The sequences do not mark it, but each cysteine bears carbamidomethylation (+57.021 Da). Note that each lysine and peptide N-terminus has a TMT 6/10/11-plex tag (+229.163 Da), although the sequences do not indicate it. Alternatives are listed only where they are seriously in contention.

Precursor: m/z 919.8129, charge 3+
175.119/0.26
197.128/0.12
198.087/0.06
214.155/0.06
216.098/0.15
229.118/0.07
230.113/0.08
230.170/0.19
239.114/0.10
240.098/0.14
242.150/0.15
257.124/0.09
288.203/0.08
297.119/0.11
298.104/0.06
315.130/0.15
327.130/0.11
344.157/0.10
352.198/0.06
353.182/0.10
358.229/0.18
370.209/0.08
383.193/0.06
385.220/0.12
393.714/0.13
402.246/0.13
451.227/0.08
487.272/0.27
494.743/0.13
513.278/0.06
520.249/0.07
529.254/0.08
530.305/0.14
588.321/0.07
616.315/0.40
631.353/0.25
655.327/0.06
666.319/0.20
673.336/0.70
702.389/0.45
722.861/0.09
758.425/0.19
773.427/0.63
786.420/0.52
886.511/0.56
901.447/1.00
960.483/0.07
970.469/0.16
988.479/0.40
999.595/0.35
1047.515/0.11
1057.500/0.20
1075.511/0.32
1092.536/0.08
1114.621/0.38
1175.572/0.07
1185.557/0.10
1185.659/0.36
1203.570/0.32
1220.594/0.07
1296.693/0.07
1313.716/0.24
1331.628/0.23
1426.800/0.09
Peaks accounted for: y1 +R at 175.119 | y2 +L at 288.203 | y3 +N at 402.246 | y4 +Q at 530.305 | y5 +T at 631.353 | y6 +A at 702.389 | y7 +A at 773.427 | y8 +L at 886.511 | y9 +I at 999.595 | y10 +D at 1114.621 | y11 +A at 1185.659 | y12 +Q at 1313.716 | y13 +L at 1426.800 | b1 +Q at 358.229 | b2 +E at 487.272 | b3 +E at 616.315 | b4 +G at 673.336 | b5 +L at 786.420 | b6 +D at 901.447 | b7 +S at 988.479 | b8 +S at 1075.511 | b9 +Q at 1203.570 | b10 +Q at 1331.628 | y3-NH3 at 385.220 | y4-NH3 at 513.278 | y12-NH3 at 1296.693 | b4-H2O at 655.327 | b7-H2O at 970.469 | b8-H2O at 1057.500 | b9-H2O at 1185.557 | a3 at 588.321 | a5 at 758.425 | a7 at 960.483 | a8 at 1047.515 | a9 at 1175.572 | int(SQ-H2O) at 198.087 | int(QL-CO) at 214.155 | int(SQ) at 216.098 | int(LD) at 229.118 | int(TQ) at 230.113 | int(QL) at 242.150 | int(QQ) at 257.124 | int(QAD) at 315.130 | int(SQQ) at 344.157 | int(QQL) at 370.209 | tag ion at 230.170
Putative peptide: QEEGLDSSQQLQADILAATQNLR (prob. 99%)
Formula: C112[13C]4H194N33[15N]O43
Share of listed intensity explained: 86%
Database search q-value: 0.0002
Source protein: Transmembrane protein 119 (Tmem119, A6J222)
Measured neutral mass: 2756.417 Da
Order not fixed by the main ion series: none

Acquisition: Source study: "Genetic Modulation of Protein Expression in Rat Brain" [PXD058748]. The specimen is from Rattus norvegicus. The sample: material: whole brain. Peptides were generated by digestion with trypsin. Acquired on Orbitrap Fusion with HCD.